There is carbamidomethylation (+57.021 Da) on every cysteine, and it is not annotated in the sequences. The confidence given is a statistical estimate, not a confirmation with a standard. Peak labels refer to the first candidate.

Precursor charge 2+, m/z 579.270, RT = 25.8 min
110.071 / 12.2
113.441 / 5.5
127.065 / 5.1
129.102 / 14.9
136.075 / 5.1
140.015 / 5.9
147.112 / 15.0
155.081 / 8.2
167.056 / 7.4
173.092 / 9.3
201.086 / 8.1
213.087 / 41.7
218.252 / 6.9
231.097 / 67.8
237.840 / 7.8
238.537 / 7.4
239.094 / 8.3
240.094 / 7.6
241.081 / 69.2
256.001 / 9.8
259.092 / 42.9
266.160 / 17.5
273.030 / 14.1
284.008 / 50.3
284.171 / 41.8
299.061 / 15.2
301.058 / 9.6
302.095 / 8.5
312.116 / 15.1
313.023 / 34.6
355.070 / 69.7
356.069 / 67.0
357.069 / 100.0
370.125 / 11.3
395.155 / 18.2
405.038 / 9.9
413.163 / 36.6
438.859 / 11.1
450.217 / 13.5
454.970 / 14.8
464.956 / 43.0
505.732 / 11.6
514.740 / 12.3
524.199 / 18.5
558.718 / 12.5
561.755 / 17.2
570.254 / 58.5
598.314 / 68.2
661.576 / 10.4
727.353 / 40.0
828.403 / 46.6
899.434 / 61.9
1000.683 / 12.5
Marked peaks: {"imm H": 110.071, "y1-H2O": 129.102, "y1": 147.112, "internal-AT-H2O": 155.081, "internal-AT": 173.092, "internal-EA": 201.086, "a2": 231.097, "b2-H2O": 241.081, "b2": 259.092, "y2-H2O": 266.160, "y2": 284.171, "b3-H2O": 312.116, "b4-H2O": 413.163, "y7++": 450.217, "y8-H2O++": 505.732, "y8++": 514.740, "p-H2O++": 570.254, "y4": 598.314, "y5": 727.353, "y6": 828.403, "y7": 899.434}
Match: EEATEWQHK
Posterior probability: 90%
Could also be: n/a
Modified residues: none | Elemental formula: C50H72N14O18 | Theoretical neutral mass: 1156.5149 Da | Explained intensity: 50% | Measured neutral mass: 1156.525 Da | Order not shown by the fragments: W6-Q7

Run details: Sample from Homo sapiens. Fragmentation was carried out by HCD.